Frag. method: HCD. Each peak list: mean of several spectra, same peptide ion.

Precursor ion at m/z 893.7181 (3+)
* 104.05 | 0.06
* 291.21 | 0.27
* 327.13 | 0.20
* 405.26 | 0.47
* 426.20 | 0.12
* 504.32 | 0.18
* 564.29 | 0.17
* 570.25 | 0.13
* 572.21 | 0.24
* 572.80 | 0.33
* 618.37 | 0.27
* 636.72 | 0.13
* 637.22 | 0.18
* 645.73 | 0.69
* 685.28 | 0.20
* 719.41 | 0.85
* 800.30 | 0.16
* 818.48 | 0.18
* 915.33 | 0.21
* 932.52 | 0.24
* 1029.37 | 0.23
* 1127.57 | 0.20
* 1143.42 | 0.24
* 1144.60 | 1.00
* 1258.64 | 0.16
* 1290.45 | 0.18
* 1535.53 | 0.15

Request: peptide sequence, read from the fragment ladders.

The precursor sits at m/z 893.7181 with charge 3+, so the neutral mass is 2678.132 Da.

y ions, from the C-terminus, starting at water plus a proton (19.018):
y1 291.21: +272.19 = K(+144.10)
y2 405.26: +114.05 = N
y3 504.32: +99.06 = V
y4 618.37: +114.05 = N
y5 719.41: +101.04 = T
y6 818.48: +99.07 = V
y7 932.52: +114.04 = N
y9 1144.60: +212.08 = tentatively D + P, order unknown
y10 1258.64: +114.04 = N
From the last y ion to the intact peptide (MH+): 1420.50 = an unread stretch

b ions read from the N-terminal end; the starting point is a proton (1.007):
b? 570.25: +569.24 = an unread stretch
b? 685.28: +115.03 = D
b? 800.30: +115.02 = D
b? 915.33: +115.03 = D
b? 1029.37: +114.04 = N
b? 1143.42: +114.05 = N
b? 1290.45: +147.03 = M(+15.99)
b? 1535.53: +245.08 = tentatively M + N, order unknown

Joining the ladders at b 1290.45 and y 1258.64: 131.06 = M

That gives [gap 569.24]DDDNNM(ox)MN[gap 212.08]NVTNVNK(itraq4); these steps do not settle the rest.

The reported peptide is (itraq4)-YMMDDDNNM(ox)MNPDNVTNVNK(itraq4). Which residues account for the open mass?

The gap of 569.24 is (itraq4)-YMM, calculated 569.246.
The gap of 212.08 is PD, calculated 212.080.
Peptide mass: 2678.132 Da (calculated).

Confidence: very strong, 98%
Explained peaks: 1144.60 (y9); 719.41 (y5); 405.26 (y2); 572.80 (y9(2+)); 618.37 (y4); 291.21 (y1); 1143.42 (b8); 932.52 (y7); 1029.37 (b7); 915.33 (b6); 1127.57 (y9-NH3); 685.28 (b4); 327.13 (int. NPD); 504.32 (y3); 1290.45 (b9); 818.48 (y6); 564.29 (y9-NH3(2+)); 800.30 (b5); 1258.64 (y10); 1535.53 (b11); 570.25 (b3); 426.20 (int. PDNV); 104.05 (imm. M)